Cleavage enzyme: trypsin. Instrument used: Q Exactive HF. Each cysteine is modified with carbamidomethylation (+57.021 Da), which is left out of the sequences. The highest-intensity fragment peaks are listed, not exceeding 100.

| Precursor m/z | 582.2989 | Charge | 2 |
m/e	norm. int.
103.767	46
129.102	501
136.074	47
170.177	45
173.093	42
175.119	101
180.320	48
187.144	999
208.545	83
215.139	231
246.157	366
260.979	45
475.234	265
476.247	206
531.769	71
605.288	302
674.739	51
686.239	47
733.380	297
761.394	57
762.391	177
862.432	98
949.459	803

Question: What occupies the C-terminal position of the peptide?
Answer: Arginine, i.e. R.

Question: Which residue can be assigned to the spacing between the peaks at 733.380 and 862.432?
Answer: For a gap of 129.052, the match is glutamate (E), with residue mass 129.043.

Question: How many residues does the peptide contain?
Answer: 10 residues in total.

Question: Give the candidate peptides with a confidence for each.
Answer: TLSEKETEAR (prob. 99%)

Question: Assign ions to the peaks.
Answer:
- 175.119: y1
- 187.144: a2
- 215.139: b2
- 246.157: y2
- 475.234: y8^2+
- 476.247: y4
- 531.769: y9^2+
- 605.288: y5
- 733.380: y6
- 862.432: y7
- 949.459: y8